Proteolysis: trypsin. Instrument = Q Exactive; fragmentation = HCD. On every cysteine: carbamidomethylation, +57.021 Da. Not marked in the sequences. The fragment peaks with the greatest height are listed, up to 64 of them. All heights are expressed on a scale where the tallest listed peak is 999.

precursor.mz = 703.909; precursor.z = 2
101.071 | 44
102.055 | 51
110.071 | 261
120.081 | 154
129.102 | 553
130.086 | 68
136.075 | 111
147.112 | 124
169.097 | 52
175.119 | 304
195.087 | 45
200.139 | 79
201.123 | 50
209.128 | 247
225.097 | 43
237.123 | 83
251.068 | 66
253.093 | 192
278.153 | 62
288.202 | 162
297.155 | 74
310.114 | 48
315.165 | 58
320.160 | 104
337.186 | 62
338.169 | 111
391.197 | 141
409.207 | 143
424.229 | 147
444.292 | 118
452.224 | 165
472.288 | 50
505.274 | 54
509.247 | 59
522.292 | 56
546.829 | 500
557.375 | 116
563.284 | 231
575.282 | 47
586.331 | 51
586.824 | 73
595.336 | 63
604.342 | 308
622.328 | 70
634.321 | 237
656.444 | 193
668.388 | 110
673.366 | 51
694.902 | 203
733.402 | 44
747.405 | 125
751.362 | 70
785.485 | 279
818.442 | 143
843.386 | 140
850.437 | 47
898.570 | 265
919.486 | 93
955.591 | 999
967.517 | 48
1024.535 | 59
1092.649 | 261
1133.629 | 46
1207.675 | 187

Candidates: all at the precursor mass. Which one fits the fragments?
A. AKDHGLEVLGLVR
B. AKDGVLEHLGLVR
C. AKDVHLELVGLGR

A: AKDHGLEVLGLVR. The number of matched b and y ions is 19 for A, 12 for B and 8 for C.

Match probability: 0.99
What each peak is:
- 955.591: y9
- 546.829: y10 2+
- 604.342: y11 2+
- 175.119: y1
- 785.485: y7
- 898.570: y8
- 110.071: imm H
- 1092.649: y10
- 694.902: precursor-H2O 2+
- 656.444: y6
- 253.093: DH internal
- 1207.675: y11
- 452.224: b4
- 424.229: a4
- 444.292: y4
- 557.375: y5
- 668.388: y12 2+
- 200.139: b2
- 297.155: b3-H2O
- 622.328: b6
- 595.336: y11-H2O 2+
- 509.247: b5
- 315.165: b3
- 102.055: imm E
- 310.114: DHG internal
- 850.437: b8
- 1133.629: b11
- 195.087: HG internal
- 225.097: DH-CO internal